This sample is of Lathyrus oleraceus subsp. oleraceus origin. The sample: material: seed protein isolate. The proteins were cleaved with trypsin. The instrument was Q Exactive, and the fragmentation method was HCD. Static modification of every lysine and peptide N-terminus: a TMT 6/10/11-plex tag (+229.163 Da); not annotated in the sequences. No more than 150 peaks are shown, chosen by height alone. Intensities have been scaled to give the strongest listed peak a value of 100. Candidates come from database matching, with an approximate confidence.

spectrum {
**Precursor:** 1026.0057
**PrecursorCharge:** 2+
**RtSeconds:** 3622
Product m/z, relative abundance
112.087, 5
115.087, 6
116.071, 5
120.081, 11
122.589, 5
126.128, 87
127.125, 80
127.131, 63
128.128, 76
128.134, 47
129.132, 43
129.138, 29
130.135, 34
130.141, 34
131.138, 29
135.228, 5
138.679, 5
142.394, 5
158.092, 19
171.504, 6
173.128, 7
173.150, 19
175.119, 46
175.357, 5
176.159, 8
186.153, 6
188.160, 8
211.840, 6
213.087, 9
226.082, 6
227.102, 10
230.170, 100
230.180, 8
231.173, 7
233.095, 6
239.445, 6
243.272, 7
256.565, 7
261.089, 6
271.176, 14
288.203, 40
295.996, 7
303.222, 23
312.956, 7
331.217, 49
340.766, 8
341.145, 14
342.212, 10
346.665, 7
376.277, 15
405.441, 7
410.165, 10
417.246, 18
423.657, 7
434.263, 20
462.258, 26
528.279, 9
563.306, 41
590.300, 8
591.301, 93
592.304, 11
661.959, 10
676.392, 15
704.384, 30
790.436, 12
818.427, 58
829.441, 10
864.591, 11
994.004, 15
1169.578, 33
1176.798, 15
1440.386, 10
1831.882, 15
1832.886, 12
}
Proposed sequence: TMEINPENSIM[Oxidation]EELR
Confidence in the match: very high
PTMs: oxidation on M11; Molecular formula: C82[13C]4H144N21[15N]O31S2; Precursor error: +2.7 ppm; Share of listed intensity explained: 80%; Bond coverage: 8 of 14; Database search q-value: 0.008; Protein: Histidine kinase/HSP90-like ATPase domain-containing protein (KIW84_054678, A0A9D5AIS4)
Assigned peaks: immonium R-NH3 (112.09) | reporter (126.13) | reporter (127.13) | reporter (127.13) | reporter (128.13) | reporter (128.13) | reporter (129.13) | reporter (129.14) | reporter (130.14) | reporter (130.14) | reporter (131.14) | y1-NH3 (158.09) | y1 (175.12) | internal PE (227.10) | tag ion (230.17) | tag ion 13C (231.17) | internal ME-CO (233.10) | internal ME (261.09) | y2-NH3 (271.18) | y2 (288.20) | a1 (303.22) | b1 (331.22) | internal NPE (341.15) | y3 (417.25) | a2 (434.26) | b2 (462.26) | y4-H2O (528.28) | a3 (563.31) | b3 (591.30) | b3 13C (592.30) | a4 (676.39) | b4 (704.38) | a5 (790.44) | b5 (818.43) | y7-CH4SO (829.44) | parent-CH4SO 2+ (994.00) | y10-CH4SO (1169.58)